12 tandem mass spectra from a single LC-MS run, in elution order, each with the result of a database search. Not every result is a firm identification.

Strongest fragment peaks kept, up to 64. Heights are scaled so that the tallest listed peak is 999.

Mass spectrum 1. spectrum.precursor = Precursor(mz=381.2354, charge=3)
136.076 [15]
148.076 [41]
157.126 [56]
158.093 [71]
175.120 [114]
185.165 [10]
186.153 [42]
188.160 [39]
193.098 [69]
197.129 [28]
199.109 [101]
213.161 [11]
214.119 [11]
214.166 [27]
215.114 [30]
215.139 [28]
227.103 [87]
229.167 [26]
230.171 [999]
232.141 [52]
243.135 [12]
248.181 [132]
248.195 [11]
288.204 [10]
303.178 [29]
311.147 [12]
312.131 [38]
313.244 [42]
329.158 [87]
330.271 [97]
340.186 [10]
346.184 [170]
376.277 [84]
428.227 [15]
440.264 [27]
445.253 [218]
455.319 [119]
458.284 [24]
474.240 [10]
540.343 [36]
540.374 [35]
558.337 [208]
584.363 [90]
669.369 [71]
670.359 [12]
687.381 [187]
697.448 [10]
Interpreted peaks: 175.12 [y1] | 232.14 [y2] | 346.18 [y3] | 445.25 [y4] | 558.34 [y5] | 687.38 [y6] | 455.32 [b2] | 584.36 [b3] | 697.45 [b4] | 158.09 [y1-NH3] | 215.11 [y2-NH3] | 329.16 [y3-NH3] | 428.23 [y4-NH3] | 669.37 [y6-H2O] | 670.36 [y6-NH3] | 330.27 [a1] | 185.17 [LV-CO internal] | 199.11 [PE-CO internal] | 213.16 [LV internal] | 214.12 [VN internal] | 215.14 [EL-CO internal] | 227.10 [PE internal] | 243.14 [EL internal] | 340.19 [PEL internal] | 230.17 [cleaved tag]
Peptide: K[TMT6plex]PELVNGR (0.95)
Modified residues: a TMT 6/10/11-plex tag on K1; Theoretical neutral mass: 1140.6818 Da; Cleavages seen: 6 of 7; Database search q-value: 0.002

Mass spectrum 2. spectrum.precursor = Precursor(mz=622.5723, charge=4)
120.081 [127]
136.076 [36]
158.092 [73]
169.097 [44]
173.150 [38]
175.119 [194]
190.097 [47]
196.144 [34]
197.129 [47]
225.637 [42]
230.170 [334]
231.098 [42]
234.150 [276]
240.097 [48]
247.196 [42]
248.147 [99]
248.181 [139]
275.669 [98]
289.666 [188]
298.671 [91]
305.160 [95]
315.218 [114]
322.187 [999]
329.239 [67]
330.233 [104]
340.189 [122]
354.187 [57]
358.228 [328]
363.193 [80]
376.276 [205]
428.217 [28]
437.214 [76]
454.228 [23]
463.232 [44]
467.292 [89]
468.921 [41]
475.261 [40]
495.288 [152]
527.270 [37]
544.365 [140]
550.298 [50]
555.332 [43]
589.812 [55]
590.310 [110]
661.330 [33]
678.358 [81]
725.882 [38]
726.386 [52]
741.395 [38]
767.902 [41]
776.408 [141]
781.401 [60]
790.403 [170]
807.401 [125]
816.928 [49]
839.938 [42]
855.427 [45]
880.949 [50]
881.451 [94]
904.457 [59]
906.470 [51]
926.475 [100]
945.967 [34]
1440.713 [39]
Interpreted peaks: 175.12 [y1] | 322.19 [y2] | 437.21 [y3] | 550.30 [y4] | 678.36 [y5] | 807.40 [y6] | 906.47 [y7] | 880.95 [y14++] | 358.23 [b1] | 495.29 [b2] | 248.15 [b2++] | 298.67 [b3++] | 363.19 [b4++] | 463.23 [b6++] | 725.88 [b10++] | 790.40 [b11++] | 527.27 [b11+++] | 839.94 [b12++] | 904.46 [b13++] | 158.09 [y1-NH3] | 305.16 [y2-NH3] | 661.33 [y5-NH3] | 289.67 [b3-H2O++] | 354.19 [b4-H2O++] | 454.23 [b6-H2O++] | 781.40 [b11-H2O++] | 330.23 [a1] | 467.29 [a2] | 231.10 [TE internal] | 120.08 [imm. F] | 230.17 [cleaved tag] | 726.39 [b10++ isotope] | 881.45 [y14++ isotope]
Peptide: [TMT6plex]-QHTEEAIRQQEVEQLDFR isolated at M+2 (0.99)
Modified residues: a TMT 6/10/11-plex tag on the N-terminus; Theoretical neutral mass: 2484.2560 Da; Cleavages seen: 13 of 17; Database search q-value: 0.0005

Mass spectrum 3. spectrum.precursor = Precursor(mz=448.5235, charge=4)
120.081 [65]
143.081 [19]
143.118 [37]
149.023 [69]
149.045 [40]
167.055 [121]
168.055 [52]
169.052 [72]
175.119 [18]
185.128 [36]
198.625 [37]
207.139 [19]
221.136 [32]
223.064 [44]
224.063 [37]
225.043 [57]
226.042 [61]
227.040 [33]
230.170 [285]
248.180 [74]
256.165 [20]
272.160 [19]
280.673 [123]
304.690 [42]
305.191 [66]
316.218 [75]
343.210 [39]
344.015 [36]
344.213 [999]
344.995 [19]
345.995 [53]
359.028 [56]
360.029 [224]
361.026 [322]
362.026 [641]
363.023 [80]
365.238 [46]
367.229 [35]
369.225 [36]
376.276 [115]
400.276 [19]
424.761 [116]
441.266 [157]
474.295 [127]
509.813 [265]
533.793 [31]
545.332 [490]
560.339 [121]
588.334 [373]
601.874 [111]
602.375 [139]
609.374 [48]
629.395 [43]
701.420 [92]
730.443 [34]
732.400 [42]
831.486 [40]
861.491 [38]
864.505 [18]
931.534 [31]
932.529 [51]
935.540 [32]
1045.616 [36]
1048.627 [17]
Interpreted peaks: 376.28 [y1] | 424.76 [y5++] | 474.30 [y6++] | 509.81 [y7++] | 545.33 [y8++] | 601.87 [y9++] | 344.21 [b1] | 441.27 [b2] | 588.33 [b3] | 701.42 [b4] | 629.40 [y3-NH3] | 730.44 [y4-NH3] | 831.49 [y5-NH3] | 316.22 [a1] | 560.34 [a3] | 143.08 [AA internal] | 185.13 [LA internal] | 256.17 [LAA internal] | 272.16 [AVT internal] | 120.08 [imm. F] | 230.17 [cleaved tag] | 602.38 [y9++ isotope]
Peptide: [TMT6plex]-NPFLAAVTTNRK[TMT6plex] isolated at M+1 (0.99)
Modified residues: a TMT 6/10/11-plex tag on the N-terminus and a TMT 6/10/11-plex tag on K12; Theoretical neutral mass: 1789.0616 Da; Cleavages seen: 8 of 11; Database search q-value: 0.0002

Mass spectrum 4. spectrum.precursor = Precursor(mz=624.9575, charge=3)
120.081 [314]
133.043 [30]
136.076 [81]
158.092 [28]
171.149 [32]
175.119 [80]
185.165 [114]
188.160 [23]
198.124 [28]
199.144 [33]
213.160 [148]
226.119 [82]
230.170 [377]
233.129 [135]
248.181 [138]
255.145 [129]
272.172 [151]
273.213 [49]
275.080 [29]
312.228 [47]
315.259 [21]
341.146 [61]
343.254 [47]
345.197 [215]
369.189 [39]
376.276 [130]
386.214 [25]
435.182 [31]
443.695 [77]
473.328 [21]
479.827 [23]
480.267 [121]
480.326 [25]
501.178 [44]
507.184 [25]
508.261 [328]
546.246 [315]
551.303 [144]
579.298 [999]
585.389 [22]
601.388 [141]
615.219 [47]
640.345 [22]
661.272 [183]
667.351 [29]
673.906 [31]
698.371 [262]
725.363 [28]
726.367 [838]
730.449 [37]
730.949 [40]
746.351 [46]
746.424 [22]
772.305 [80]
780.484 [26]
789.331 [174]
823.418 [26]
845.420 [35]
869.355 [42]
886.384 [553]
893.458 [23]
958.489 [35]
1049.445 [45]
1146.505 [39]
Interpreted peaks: 175.12 [y1] | 272.17 [y2] | 386.21 [y3] | 546.25 [y4] | 661.27 [y5] | 789.33 [y6] | 886.38 [y7] | 443.70 [y7++] | 1049.45 [y8] | 1146.51 [y9] | 345.20 [b1] | 508.26 [b2] | 579.30 [b3] | 726.37 [b4] | 823.42 [b5] | 158.09 [y1-NH3] | 255.15 [y2-NH3] | 369.19 [y3-NH3] | 772.31 [y6-NH3] | 869.36 [y7-NH3] | 435.18 [y7-NH3++] | 480.27 [a2] | 551.30 [a3] | 698.37 [a4] | 198.12 [PQ-CO internal] | 226.12 [PQ internal] | 275.08 [C[Carbamidomethyl]N internal] | 341.15 [PQD internal] | 501.18 [PQDC[Carbamidomethyl] internal] | 615.22 [PQDC[Carbamidomethyl]N internal] | 120.08 [imm. F] | 133.04 [imm. C(cam)] | 136.08 [imm. Y] | 230.17 [cleaved tag]
Peptide: [TMT6plex]-DYAFPYPQDC[Carbamidomethyl]NPR isolated at M+1 (0.99)
Modified residues: a TMT 6/10/11-plex tag on the N-terminus and carbamidomethylation on C10; Theoretical neutral mass: 1870.8511 Da; Cleavages seen: 12 of 12; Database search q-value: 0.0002

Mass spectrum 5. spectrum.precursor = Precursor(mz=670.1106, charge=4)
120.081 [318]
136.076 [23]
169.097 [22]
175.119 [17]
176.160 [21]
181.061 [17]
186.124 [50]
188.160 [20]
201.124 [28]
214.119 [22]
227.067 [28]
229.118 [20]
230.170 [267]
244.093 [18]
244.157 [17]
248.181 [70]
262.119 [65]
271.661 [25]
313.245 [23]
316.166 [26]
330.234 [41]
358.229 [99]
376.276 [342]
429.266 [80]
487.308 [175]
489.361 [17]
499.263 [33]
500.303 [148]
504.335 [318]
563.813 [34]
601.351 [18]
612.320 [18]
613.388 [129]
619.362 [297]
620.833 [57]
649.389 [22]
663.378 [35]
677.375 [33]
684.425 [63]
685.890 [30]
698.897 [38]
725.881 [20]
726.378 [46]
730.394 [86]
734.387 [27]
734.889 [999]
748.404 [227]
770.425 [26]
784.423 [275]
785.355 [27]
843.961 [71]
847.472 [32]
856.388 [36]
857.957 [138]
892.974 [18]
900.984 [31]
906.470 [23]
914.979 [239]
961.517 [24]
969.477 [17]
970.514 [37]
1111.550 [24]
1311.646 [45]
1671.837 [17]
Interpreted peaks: 376.28 [y1] | 504.34 [y2] | 619.36 [y3] | 748.40 [y4] | 847.47 [y5] | 961.52 [y6] | 358.23 [b1] | 429.27 [b2] | 500.30 [b3] | 613.39 [b4] | 684.43 [b5] | 970.51 [b8] | 563.81 [b9++] | 620.83 [b10++] | 677.38 [b11++] | 734.89 [b12++] | 784.42 [b13++] | 857.96 [b14++] | 914.98 [b15++] | 487.31 [y2-NH3] | 244.16 [y2-NH3++] | 601.35 [y3-H2O] | 730.39 [y4-H2O] | 612.32 [b10-NH3++] | 725.88 [b12-H2O++] | 726.38 [b12-NH3++] | 906.47 [b15-NH3++] | 330.23 [a1] | 186.12 [NV-CO internal] | 201.12 [ID-CO internal] | 214.12 [NV internal] | 229.12 [ID internal] | 244.09 [DQ internal] | 262.12 [FN internal] | 499.26 [DRNI internal] | 120.08 [imm. F] | 230.17 [cleaved tag]
Peptide: [TMT6plex]-QAALAGNDRNIDVFNVEDQK[TMT6plex] isolated at M+2 (0.99)
Modified residues: a TMT 6/10/11-plex tag on the N-terminus and a TMT 6/10/11-plex tag on K20; Theoretical neutral mass: 2674.4080 Da; Cleavages seen: 17 of 19; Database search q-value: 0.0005

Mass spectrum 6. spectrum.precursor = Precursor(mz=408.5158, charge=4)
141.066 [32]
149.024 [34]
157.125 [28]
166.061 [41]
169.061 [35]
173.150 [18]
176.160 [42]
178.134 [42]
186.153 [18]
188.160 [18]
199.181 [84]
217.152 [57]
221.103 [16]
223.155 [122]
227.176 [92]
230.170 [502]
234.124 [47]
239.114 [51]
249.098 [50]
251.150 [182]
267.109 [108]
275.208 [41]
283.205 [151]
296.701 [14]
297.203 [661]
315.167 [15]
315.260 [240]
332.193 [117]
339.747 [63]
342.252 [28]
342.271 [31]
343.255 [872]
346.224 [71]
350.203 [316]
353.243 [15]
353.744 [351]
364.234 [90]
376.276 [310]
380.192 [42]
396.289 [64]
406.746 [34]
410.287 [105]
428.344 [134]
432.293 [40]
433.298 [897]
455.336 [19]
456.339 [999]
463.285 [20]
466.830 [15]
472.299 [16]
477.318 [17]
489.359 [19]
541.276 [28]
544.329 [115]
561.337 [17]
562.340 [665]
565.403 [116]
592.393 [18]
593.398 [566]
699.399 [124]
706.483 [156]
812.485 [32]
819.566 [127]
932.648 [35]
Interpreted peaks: 376.28 [y1] | 433.30 [y2] | 217.15 [y2++] | 562.34 [y3] | 699.40 [y4] | 350.20 [y4++] | 812.49 [y5] | 406.75 [y5++] | 463.29 [y6++] | 343.26 [b1] | 456.34 [b2] | 593.40 [b3] | 297.20 [b3++] | 706.48 [b4] | 353.74 [b4++] | 819.57 [b5] | 410.29 [b5++] | 932.65 [b6] | 466.83 [b6++] | 544.33 [y3-H2O] | 315.26 [a1] | 428.34 [a2] | 565.40 [a3] | 199.18 [LL-CO internal] | 223.16 [LH-CO internal] | 227.18 [LL internal] | 239.11 [HE-CO internal] | 249.10 [HE-H2O internal] | 251.15 [LH internal] | 267.11 [HE internal] | 364.23 [LHL internal] | 380.19 [LHE internal] | 477.32 [LHLL internal] | 230.17 [cleaved tag]
Peptide: [TMT6plex]-LLHLLLHEGK[TMT6plex] (0.99)
Modified residues: a TMT 6/10/11-plex tag on the N-terminus and a TMT 6/10/11-plex tag on K10; Theoretical neutral mass: 1630.0336 Da; Cleavages seen: 9 of 9; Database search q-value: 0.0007

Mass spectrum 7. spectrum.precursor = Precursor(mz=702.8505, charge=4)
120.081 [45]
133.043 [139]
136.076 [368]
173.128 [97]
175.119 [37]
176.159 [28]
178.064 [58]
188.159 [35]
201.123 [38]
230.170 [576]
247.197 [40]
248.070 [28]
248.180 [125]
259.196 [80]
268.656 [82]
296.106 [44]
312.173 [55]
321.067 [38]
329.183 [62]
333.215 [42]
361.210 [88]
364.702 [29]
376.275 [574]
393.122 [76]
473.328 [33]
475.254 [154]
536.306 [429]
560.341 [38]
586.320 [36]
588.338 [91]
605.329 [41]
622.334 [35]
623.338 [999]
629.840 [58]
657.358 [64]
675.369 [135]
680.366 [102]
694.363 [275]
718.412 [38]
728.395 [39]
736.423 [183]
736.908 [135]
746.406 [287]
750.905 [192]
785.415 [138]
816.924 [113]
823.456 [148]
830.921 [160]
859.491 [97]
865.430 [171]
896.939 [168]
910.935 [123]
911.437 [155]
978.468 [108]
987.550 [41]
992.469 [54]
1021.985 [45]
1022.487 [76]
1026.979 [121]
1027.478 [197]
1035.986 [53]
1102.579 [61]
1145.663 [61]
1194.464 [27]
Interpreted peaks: 376.28 [y1] | 536.31 [y2] | 268.66 [y2++] | 623.34 [y3] | 312.17 [y3++] | 736.42 [y4] | 823.46 [y5] | 361.21 [b1] | 475.25 [b2] | 588.34 [b3] | 675.37 [b4] | 746.41 [b5] | 859.49 [b6] | 987.55 [b7] | 1102.58 [b8] | 629.84 [b9++] | 694.36 [b10++] | 750.91 [b11++] | 830.92 [b12++] | 910.94 [b13++] | 992.47 [b14++] | 1035.99 [b15++] | 605.33 [y3-H2O] | 718.41 [y4-H2O] | 1021.99 [y14-H2O++] | 1022.49 [y14-NH3++] | 657.36 [b4-H2O] | 728.40 [b5-H2O] | 1026.98 [b15-H2O++] | 1027.48 [b15-NH3++] | 333.22 [a1] | 560.34 [a3] | 173.13 [LS-CO internal] | 201.12 [LS internal] | 248.07 [SC[Carbamidomethyl] internal] | 321.07 [C[Carbamidomethyl]C[Carbamidomethyl] internal] | 133.04 [imm. C(cam)] | 136.08 [imm. Y] | 230.17 [cleaved tag] | 911.44 [b13++ isotope]
Peptide: [TMT6plex]-MNLSAIQDREIC[Carbamidomethyl]C[Carbamidomethyl]YSISC[Carbamidomethyl]K[TMT6plex] isolated at M+2 (0.99)
Modified residues: a TMT 6/10/11-plex tag on the N-terminus, carbamidomethylation on C12, carbamidomethylation on C13, carbamidomethylation on C18 and a TMT 6/10/11-plex tag on K19; Theoretical neutral mass: 2805.3688 Da; Cleavages seen: 18 of 18; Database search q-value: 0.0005

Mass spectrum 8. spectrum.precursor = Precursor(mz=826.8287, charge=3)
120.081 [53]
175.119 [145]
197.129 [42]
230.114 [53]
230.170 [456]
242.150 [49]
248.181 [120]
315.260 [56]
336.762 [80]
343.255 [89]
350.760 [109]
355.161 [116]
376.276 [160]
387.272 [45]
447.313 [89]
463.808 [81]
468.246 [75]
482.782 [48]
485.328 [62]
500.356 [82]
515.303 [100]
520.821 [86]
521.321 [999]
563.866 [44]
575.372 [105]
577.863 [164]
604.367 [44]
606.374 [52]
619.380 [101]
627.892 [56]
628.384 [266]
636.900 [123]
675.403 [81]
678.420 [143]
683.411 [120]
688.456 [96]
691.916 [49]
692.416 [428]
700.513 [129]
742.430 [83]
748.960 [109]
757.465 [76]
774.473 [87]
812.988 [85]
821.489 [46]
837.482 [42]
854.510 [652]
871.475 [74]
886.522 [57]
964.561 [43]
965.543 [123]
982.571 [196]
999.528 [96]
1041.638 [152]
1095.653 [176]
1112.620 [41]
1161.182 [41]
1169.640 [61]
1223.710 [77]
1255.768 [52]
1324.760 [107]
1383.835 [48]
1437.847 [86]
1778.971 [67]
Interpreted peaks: 175.12 [y1] | 387.27 [y3] | 500.36 [y4] | 757.47 [y6] | 854.51 [y7] | 982.57 [y8] | 1095.65 [y9] | 1223.71 [y10] | 1324.76 [y11] | 1437.85 [y12] | 1778.97 [y15] | 343.26 [b1] | 700.51 [b2] | 350.76 [b2++] | 463.81 [b4++] | 1041.64 [b5] | 521.32 [b5++] | 577.86 [b6++] | 1255.77 [b7] | 628.38 [b7++] | 1383.84 [b8] | 692.42 [b8++] | 748.96 [b9++] | 812.99 [b10++] | 837.48 [y7-NH3] | 965.54 [y8-NH3] | 619.38 [b7-H2O++] | 683.41 [b8-H2O++] | 315.26 [a1] | 230.11 [TQ internal] | 242.15 [QI internal] | 355.16 [PQQ[Deamidated] internal] | 468.25 [PQQ[Deamidated]L internal] | 230.17 [cleaved tag]
Peptide: [TMT6plex]-LK[TMT6plex]PEDITQIQPQQ[Deamidated]LVLR (0.65); alternatively [TMT6plex]-LK[TMT6plex]PEDITQIQPQ[Deamidated]QLVLR (0.35)
These differ only in where the modification sits.

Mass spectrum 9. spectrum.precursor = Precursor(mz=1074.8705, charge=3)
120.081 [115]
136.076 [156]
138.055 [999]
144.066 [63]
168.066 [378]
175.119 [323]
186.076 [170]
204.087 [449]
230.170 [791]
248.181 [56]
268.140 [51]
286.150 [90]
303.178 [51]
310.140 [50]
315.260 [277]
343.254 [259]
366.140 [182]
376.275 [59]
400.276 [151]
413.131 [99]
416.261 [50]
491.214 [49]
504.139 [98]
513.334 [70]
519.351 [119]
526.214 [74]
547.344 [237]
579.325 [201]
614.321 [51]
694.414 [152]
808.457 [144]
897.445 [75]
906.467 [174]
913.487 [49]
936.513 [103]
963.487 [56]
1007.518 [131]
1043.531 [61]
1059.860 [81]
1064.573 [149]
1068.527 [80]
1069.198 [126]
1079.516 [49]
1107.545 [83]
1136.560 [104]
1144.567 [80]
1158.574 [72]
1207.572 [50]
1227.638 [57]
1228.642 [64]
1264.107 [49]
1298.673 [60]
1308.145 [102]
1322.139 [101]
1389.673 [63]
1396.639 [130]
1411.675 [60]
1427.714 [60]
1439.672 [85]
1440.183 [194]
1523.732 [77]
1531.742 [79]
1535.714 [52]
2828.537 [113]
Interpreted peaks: 175.12 [y1] | 303.18 [y2] | 416.26 [y3] | 579.33 [y4] | 906.47 [y7] | 1007.52 [y8] | 1136.56 [y9] | 1396.64 [y11] | 897.45 [y14++] | 1264.11 [y20++] | 1439.67 [y23++] | 343.25 [b1] | 400.28 [b2] | 547.34 [b3] | 694.41 [b4] | 808.46 [b5] | 936.51 [b6] | 1064.57 [b7] | 1227.64 [b8] | 1298.67 [b9] | 1427.71 [b10] | 1107.55 [b16++] | 1523.73 [b23++] | 286.15 [y2-NH3] | 1535.71 [y12-NH3] | 315.26 [a1] | 519.35 [a3] | 1068.53 [parent-NH3+++] | 491.21 [PTEY internal] | 120.08 [imm. F] | 136.08 [imm. Y] | 230.17 [cleaved tag] | 1228.64 [b8 isotope] | 1440.18 [y23++ isotope]
Peptide: [TMT6plex]-IGFFNQQYAEQLRMEETPTEYLQR isolated at M+2 (0.95)
Modified residues: a TMT 6/10/11-plex tag on the N-terminus; Theoretical neutral mass: 3219.5862 Da; Cleavages seen: 18 of 23; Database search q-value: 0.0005

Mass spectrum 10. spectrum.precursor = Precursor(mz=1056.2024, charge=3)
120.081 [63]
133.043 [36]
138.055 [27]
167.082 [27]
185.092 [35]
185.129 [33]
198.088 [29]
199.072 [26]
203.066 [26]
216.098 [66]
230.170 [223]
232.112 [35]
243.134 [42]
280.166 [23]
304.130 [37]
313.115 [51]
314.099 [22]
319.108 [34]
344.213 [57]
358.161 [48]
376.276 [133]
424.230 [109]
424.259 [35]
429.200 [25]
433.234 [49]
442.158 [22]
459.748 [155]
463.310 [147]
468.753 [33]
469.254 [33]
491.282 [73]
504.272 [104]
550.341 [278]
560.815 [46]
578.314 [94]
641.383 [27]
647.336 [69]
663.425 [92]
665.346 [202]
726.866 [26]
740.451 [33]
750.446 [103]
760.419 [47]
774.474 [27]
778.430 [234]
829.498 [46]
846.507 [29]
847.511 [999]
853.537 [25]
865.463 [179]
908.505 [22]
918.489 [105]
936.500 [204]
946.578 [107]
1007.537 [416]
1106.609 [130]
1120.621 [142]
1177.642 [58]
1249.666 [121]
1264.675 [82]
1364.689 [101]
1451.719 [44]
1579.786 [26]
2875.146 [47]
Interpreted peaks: 376.28 [y1] | 463.31 [y2] | 550.34 [y3] | 663.43 [y4] | 847.51 [y6] | 424.26 [y6++] | 946.58 [y7] | 1106.61 [y8] | 1177.64 [y9] | 1264.68 [y10] | 344.21 [b1] | 491.28 [b2] | 578.31 [b3] | 665.35 [b4] | 778.43 [b5] | 865.46 [b6] | 936.50 [b7] | 1007.54 [b8] | 1120.62 [b9] | 1249.67 [b10] | 1364.69 [b11] | 1451.72 [b12] | 1579.79 [b13] | 829.50 [y6-H2O] | 647.34 [b4-H2O] | 760.42 [b5-H2O] | 918.49 [b7-H2O] | 908.51 [a7] | 167.08 [PS-H2O internal] | 185.09 [PS internal] | 185.13 [AL internal] | 198.09 [SQ-H2O internal] | 203.07 [DS internal] | 216.10 [SQ internal] | 243.13 [LE internal] | 319.11 [SAC[Carbamidomethyl] internal] | 358.16 [LED internal] | 429.20 [ALED internal] | 120.08 [imm. F] | 133.04 [imm. C(cam)] | 230.17 [cleaved tag]
Peptide: [TMT6plex]-NFSSISAALEDSQSSFSAC[Carbamidomethyl]VPSLSSK[TMT6plex] isolated at M+2 (0.99)
Modified residues: a TMT 6/10/11-plex tag on the N-terminus, carbamidomethylation on C19 and a TMT 6/10/11-plex tag on K26; Theoretical neutral mass: 3163.5749 Da; Cleavages seen: 22 of 25; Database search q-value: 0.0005

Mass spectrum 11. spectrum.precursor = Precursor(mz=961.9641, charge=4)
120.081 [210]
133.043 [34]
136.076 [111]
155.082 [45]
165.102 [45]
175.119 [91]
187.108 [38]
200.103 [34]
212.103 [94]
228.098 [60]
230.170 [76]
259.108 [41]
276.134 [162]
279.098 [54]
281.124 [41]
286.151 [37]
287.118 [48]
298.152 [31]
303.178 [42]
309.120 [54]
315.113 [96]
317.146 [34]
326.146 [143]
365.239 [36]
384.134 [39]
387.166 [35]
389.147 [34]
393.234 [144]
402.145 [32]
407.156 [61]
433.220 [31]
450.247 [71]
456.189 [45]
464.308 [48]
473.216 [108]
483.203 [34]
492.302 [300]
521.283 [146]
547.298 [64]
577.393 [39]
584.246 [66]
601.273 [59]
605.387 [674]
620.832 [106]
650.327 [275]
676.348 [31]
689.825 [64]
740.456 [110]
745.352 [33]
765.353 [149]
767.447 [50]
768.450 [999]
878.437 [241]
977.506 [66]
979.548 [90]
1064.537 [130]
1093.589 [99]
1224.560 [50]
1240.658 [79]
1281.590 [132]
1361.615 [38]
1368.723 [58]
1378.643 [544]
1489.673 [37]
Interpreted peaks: 175.12 [y1] | 303.18 [y2] | 450.25 [y3] | 521.28 [y4] | 650.33 [y5] | 765.35 [y6] | 878.44 [y7] | 977.51 [y8] | 1064.54 [y9] | 1224.56 [y10] | 1281.59 [y11] | 1378.64 [y12] | 689.83 [y12++] | 1489.67 [y26++] | 393.23 [b1] | 492.30 [b2] | 605.39 [b3] | 768.45 [b4] | 979.55 [b6] | 1093.59 [b7] | 1240.66 [b8] | 1368.72 [b9] | 286.15 [y2-NH3] | 433.22 [y3-NH3] | 1361.62 [y12-NH3] | 365.24 [a1] | 464.31 [a2] | 577.39 [a3] | 740.46 [a4] | 155.08 [PG internal] | 187.11 [VS internal] | 200.10 [AQ internal] | 212.10 [PN internal] | 276.13 [FQ internal] | 279.10 [YD internal] | 315.11 [PGC[Carbamidomethyl] internal] | 317.15 [SSAA internal] | 326.15 [PNN internal] | 402.15 [PGC[Carbamidomethyl]S internal] | 407.16 [QYD internal] | 473.22 [PNNF internal] | 601.27 [PNNFQ internal] | 120.08 [imm. F] | 133.04 [imm. C(cam)] | 136.08 [imm. Y] | 230.17 [cleaved tag]
Peptide: [TMT6plex]-YVLYPNNFQFQYDVSSAAQPGC[Carbamidomethyl]SVLDEAFQR isolated at M+2 (0.90)
Modified residues: a TMT 6/10/11-plex tag on the N-terminus and carbamidomethylation on C22; Theoretical neutral mass: 3841.8249 Da; Cleavages seen: 21 of 30; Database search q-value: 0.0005

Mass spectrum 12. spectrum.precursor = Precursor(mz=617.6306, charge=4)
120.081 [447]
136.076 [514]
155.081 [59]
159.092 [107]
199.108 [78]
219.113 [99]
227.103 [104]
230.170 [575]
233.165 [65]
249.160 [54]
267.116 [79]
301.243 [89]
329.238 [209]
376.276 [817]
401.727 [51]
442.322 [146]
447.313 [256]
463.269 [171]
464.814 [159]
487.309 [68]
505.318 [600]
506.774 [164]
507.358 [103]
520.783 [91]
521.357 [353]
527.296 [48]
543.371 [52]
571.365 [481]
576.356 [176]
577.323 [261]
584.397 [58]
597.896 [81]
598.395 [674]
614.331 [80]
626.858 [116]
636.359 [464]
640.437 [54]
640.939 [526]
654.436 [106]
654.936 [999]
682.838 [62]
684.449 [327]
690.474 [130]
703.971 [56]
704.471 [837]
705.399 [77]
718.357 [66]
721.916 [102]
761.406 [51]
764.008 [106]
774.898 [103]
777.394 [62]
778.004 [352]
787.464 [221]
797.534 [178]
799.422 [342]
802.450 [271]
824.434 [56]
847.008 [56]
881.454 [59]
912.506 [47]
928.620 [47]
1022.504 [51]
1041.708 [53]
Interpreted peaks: 376.28 [y1] | 505.32 [y2] | 636.36 [y3] | 799.42 [y4] | 912.51 [y5] | 329.24 [b1] | 442.32 [b2] | 571.37 [b3] | 928.62 [b4] | 464.81 [b4++] | 1041.71 [b5] | 521.36 [b5++] | 598.40 [b7++] | 654.94 [b8++] | 704.47 [b9++] | 778.00 [b10++] | 487.31 [y2-H2O] | 301.24 [a1] | 543.37 [a3] | 155.08 [PG internal] | 120.08 [imm. F] | 136.08 [imm. Y] | 230.17 [cleaved tag]
Peptide: [TMT6plex]-VLEK[TMT6plex]LPGLVFLYMEK[TMT6plex] isolated at M+1 (0.99)
Modified residues: a TMT 6/10/11-plex tag on the N-terminus, a TMT 6/10/11-plex tag on K4 and a TMT 6/10/11-plex tag on K15; Theoretical neutral mass: 2465.4940 Da; Cleavages seen: 13 of 14; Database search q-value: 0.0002

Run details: Taxon: Homo sapiens. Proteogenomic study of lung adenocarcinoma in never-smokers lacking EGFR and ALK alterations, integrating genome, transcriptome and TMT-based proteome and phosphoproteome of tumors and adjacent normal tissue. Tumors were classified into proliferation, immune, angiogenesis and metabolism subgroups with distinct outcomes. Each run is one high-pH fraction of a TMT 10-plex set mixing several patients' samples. Experimental condition: material: lung tissue; clinical group: never-smoker lung adenocarcinoma without EGFR or ALK alteration; extract: tryptic peptides, high-pH reversed-phase fraction, global proteome; fraction: 7. Cleaved with trypsin. Mass spectrometer: Q Exactive. Fragmentation method: HCD.